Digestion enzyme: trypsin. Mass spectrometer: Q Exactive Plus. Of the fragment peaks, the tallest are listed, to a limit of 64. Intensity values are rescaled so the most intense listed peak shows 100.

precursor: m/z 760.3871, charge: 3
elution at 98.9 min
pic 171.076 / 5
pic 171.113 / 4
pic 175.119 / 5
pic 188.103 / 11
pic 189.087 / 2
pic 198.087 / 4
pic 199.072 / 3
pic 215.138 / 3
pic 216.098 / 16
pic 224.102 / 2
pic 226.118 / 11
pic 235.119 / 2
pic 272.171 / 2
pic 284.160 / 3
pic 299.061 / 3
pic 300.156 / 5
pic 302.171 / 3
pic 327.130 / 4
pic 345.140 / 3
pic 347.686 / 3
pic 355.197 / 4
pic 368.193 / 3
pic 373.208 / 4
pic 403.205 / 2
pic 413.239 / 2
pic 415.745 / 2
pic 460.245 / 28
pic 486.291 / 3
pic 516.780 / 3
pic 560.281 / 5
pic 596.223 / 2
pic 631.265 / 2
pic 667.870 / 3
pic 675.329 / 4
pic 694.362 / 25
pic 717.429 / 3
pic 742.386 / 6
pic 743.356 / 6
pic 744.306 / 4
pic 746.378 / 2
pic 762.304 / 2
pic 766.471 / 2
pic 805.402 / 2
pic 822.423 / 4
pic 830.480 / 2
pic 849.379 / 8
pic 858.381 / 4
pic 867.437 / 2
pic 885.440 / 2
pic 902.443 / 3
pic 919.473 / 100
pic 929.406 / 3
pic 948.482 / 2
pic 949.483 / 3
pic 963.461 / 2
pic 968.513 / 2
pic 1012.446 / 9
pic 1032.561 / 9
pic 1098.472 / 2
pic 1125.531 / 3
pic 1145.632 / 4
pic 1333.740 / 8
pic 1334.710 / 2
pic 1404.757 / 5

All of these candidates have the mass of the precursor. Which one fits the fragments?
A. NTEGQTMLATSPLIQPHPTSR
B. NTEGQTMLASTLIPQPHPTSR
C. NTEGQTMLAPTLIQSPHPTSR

The answer is NTEGQTMLASTLIPQPHPTSR, option B. b and y ions matched: 12 for A, 15 for B and 10 for C.

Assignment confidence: confident
Annotation: 171.076 = int. ST-H2O, 175.119 = y1+, 188.103 = a2+, 189.087 = int. ST, 198.087 = b2-H2O+, 199.072 = b2-NH3+, 215.138 = int. TL, 216.098 = b2+, 226.118 = int. PQ, 235.119 = int. PH, 284.160 = int. STL-H2O, 302.171 = int. STL, 327.130 = b3-H2O+, 345.140 = b3+, 347.686 = y6++, 373.208 = int. LAST, 403.205 = y7-NH3++, 460.245 = y4+, 516.780 = y9++, 631.265 = b6+, 694.362 = y6+, 744.306 = b7-H2O+, 762.304 = b7+, 805.402 = y7-NH3+, 822.423 = y7+, 858.381 = b8-NH3+, 902.443 = y8-NH3+, 919.473 = y8+, 929.406 = b9-NH3+, 1032.561 = y9+, 1145.632 = y10+, 1333.740 = y12+, 1404.757 = y13+